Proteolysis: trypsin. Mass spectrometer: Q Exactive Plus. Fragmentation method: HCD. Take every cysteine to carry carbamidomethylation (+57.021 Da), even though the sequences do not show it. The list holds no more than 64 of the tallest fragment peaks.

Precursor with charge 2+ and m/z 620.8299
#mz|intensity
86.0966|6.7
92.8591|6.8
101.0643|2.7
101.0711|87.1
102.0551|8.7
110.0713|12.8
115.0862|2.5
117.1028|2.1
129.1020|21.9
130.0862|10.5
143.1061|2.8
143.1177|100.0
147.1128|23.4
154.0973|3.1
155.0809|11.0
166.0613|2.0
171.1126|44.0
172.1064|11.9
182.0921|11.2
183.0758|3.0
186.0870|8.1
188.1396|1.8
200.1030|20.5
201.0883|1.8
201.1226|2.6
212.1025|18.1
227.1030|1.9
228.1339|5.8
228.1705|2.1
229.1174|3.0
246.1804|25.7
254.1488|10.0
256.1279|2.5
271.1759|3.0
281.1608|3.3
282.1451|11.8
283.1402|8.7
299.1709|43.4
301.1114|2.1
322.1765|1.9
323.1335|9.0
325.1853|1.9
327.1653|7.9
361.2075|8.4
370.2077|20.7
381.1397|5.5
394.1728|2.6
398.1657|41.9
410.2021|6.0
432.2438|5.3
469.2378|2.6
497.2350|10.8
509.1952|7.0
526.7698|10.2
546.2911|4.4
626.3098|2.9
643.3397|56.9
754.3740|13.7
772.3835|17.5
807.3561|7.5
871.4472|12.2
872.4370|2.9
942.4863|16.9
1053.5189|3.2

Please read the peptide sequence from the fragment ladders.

Converting the precursor at m/z 620.8299 (2+) to neutral mass gives 1239.645 Da.

y ions: C-terminus first, starting mass water plus a proton (19.018):
y1 147.1128: +128.0950 = K
y2 246.1804: +99.0676 = V
y3 361.2075: +115.0271 = D
y4 432.2438: +71.0363 = A
y5 546.2911: +114.0473 = N
y6 643.3397: +97.0486 = P
y7 772.3835: +129.0438 = E
y8 871.4472: +99.0637 = V
y9 942.4863: +71.0391 = A
End of the y ladder to MH+: 298.17 = unidentified residues

Reading from the N-terminal end, the b series starts at a proton (1.007):
b2 171.1126: +170.1053 = a gap that could be A + V, or G + L/I
b3 299.1709: +128.0583 = Q
b4 370.2077: +71.0368 = A

So far the sequence reads [170.1053 Da]QAVEPNADVK, with masses in place of the unread parts.

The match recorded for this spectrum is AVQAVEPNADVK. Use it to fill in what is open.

AV accounts for the 170.1053 gap (calc. 170.106).
Total: 1239.646 Da calculated, 1239.645 Da from the precursor.

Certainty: high, 99%
Marked peaks: y1+ 147.1128; y2+ 246.1804; y3+ 361.2075; y4+ 432.2438; y5+ 546.2911; y6+ 643.3397; y6++ 322.1765; y7+ 772.3835; y8+ 871.4472; y9+ 942.4863; b2+ 171.1126; b3+ 299.1709; b4+ 370.2077; y1-H2O+ 129.1020; y1-NH3+ 130.0862; y2-H2O+ 228.1705; y6-NH3+ 626.3098; y7-H2O+ 754.3740; y10-NH3+ 1053.5189; y10-H2O++ 526.7698; b3-H2O+ 281.1608; b3-NH3+ 282.1451; a2+ 143.1177; a3+ 271.1759; internal-QA-CO 172.1064; internal-NA 186.0870; internal-QA 200.1030; internal-VE-CO 201.1226; internal-PN 212.1025; internal-EP 227.1030; internal-VQ 228.1339; internal-VE 229.1174; internal-PNA 283.1402; internal-NAD 301.1114; internal-PNAD 398.1657; internal-PNADV 497.2350; imm. Q 101.0711; imm. E 102.0551